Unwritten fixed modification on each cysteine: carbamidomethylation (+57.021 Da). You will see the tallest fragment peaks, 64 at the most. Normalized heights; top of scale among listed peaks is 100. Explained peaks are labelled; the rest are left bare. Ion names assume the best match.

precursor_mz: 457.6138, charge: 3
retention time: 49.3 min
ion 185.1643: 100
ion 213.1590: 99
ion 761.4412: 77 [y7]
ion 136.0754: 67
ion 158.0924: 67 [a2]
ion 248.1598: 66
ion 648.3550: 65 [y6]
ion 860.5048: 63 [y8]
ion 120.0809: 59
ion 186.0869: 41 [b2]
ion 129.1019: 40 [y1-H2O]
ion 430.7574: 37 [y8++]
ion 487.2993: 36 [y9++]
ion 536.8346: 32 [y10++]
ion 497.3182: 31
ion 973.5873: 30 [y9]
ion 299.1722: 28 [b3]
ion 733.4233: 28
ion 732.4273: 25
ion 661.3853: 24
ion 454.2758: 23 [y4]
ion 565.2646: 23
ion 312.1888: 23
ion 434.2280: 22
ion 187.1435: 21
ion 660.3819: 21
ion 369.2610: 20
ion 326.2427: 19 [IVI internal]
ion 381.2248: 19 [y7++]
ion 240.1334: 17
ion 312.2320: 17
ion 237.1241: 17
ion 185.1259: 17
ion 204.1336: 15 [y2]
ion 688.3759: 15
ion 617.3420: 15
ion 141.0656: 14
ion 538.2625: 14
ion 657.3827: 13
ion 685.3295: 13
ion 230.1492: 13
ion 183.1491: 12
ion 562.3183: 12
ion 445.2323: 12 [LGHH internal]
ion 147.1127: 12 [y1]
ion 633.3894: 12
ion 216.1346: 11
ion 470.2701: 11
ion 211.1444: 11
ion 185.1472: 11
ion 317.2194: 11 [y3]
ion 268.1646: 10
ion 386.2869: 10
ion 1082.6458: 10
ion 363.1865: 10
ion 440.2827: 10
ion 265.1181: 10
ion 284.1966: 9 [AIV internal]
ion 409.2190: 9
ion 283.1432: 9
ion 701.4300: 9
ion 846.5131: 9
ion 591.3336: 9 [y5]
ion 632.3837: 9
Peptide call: NAIVIVLGHHLGK [high, 99%]
Elemental formula: C63H107N19O15
Precursor mass error: +0.1 ppm
Matched intensity: 40%
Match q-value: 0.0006
Residues the ladder does not order: N1-A2

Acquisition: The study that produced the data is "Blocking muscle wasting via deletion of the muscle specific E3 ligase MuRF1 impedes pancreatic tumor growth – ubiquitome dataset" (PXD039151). Source organism: Mus musculus. Experimental condition: material: tibialis anterior muscle (pooled); extract: diGly (K-ε-GG) ubiquitin remnant peptide enrichment. The digesting enzyme was trypsin. Acquired on Orbitrap Fusion Lumos with HCD.